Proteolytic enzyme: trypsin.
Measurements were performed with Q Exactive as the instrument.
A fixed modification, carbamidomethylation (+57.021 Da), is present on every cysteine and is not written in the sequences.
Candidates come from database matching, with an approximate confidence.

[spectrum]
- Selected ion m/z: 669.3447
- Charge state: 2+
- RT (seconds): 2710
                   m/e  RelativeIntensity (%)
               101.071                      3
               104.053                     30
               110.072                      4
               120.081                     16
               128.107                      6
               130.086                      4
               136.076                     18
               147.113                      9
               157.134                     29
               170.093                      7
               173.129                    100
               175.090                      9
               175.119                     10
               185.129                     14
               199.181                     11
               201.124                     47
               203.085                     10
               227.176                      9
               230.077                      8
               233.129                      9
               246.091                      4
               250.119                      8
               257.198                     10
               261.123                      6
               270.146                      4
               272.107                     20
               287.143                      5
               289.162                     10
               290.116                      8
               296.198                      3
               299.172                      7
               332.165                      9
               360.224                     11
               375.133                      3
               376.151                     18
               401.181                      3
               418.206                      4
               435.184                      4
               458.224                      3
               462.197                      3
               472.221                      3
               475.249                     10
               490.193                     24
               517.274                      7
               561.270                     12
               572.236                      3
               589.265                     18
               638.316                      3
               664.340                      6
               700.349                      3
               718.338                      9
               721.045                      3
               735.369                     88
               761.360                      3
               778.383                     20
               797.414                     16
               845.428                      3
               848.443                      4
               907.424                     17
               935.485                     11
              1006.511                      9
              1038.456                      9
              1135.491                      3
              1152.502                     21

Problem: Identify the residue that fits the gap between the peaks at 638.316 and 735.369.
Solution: The gap comes to 97.053. The residue that fits is proline (P), residue mass 97.053.

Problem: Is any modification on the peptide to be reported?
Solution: Nope.

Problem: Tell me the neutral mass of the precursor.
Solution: With 1.00728 as the proton mass, (m/z − 1.00728) × 2 = 1336.675 Da.

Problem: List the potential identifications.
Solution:
- SIMASIPYDNVK, confident

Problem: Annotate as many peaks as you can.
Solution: {"imm(M)": 104.053, "y(1)-NH3": 130.086, "imm(Y)": 136.076, "y(1)": 147.113, "a(2)": 173.129, "int(MA-CO)": 175.090, "b(2)": 201.124, "int(MA)": 203.085, "int(DN)": 230.077, "int(PY-CO)": 233.129, "int(PY)": 261.123, "int(MAS-H2O)": 272.107, "int(MAS)": 290.116, "b(3)": 332.165, "y(3)": 360.224, "int(PYD)": 376.151, "y(4)-NH3": 458.224, "b(5)-H2O": 472.221, "y(4)": 475.249, "int(PYDN)": 490.193, "int(PYDNV)": 589.265, "y(5)": 638.316, "y(6)-NH3": 718.338, "y(6)": 735.369, "b(8)-H2O": 845.428, "y(8)": 935.485}
Probably mixed in: AINMENFVENR/2 at m/z 668.82, with y(1) 175.119, b(2) 185.129, y(2) 289.162, b(3) 299.172, y(3) 418.206, y(4) 517.274, y(5) 664.340, y(6) 778.383, y(7) 907.424